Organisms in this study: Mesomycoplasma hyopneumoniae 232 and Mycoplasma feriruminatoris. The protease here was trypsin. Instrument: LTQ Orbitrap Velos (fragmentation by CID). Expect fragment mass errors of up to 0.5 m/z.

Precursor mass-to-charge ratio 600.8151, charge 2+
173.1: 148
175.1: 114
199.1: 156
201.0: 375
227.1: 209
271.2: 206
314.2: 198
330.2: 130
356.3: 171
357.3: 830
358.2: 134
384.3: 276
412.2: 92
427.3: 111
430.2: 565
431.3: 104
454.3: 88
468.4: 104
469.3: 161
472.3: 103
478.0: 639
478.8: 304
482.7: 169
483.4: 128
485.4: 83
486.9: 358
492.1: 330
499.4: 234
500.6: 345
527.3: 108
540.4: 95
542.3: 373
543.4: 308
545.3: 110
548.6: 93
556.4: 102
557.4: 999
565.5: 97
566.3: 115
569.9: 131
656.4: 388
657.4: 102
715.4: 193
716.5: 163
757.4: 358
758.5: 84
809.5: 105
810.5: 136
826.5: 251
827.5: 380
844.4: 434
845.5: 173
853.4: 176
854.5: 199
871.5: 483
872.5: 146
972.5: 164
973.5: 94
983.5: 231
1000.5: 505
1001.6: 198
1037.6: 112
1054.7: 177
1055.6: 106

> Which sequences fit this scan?
SLENTNGQPIK (0.99)

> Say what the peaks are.
357.3 [y3] | 485.4 [y4] | 542.3 [y5] | 656.4 [y6] | 757.4 [y7] | 871.5 [y8] | 1000.5 [y9] | 557.4 [y10(2+)] | 201.0 [b2] | 330.2 [b3] | 545.3 [b5] | 844.4 [b8] | 1054.7 [b10] | 853.4 [y8-H2O] | 854.5 [y8-NH3] | 983.5 [y9-NH3] | 527.3 [b5-H2O] | 1037.6 [b10-NH3] | 173.1 [a2] | 358.2 [y3 iso1] | 657.4 [y6 iso1] | 758.5 [y7 iso1] | 845.5 [b8 iso1] | 872.5 [y8 iso1] | 1001.6 [y9 iso1] | 1055.6 [b10 iso1]

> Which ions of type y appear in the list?
y3, y4, y5, y6, y7, y8, y9 and y10.

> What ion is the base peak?
m/z 557.4, ion y10(2+), the last 10 residues (LENTNGQPIK), charge 2+.